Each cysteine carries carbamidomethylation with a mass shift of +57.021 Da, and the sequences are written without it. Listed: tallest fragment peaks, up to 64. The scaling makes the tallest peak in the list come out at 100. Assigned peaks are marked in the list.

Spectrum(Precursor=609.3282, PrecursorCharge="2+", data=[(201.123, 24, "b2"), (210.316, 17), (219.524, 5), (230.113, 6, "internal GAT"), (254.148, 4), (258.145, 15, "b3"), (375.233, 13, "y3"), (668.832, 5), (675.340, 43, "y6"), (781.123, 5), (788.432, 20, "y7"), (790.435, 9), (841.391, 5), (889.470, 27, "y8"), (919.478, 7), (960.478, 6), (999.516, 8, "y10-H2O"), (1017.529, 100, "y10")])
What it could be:
- TVGATLGQDSIR | secure
PTMs: none | Formula: C50H88N16O19 | Calculated mass: 1216.6412 Da | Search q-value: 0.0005 | Neutral mass: 1216.642 Da | Order not shown by the fragments: T1-V2, G7-D9, S10-R12

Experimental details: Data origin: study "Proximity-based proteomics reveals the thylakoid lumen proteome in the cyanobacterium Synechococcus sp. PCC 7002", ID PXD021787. Species listed for the study: Synechococcus sp. and Picosynechococcus sp. PCC 7002. Experimental condition: strain: PCC 7002; material: cells; medium: A+ medium, 37 °C, continuous light; treatment: biotin-phenol 2.5 mM 30 min then H2O2 10 mM 1 min (APEX2 labelling); extract: streptavidin enrichment of biotinylated proteins, on-bead trypsin digest. The peptides result from digestion with trypsin. Instrument of acquisition: Q Exactive HF-X. Charge deconvolution was applied to those fragments whose charge was readable.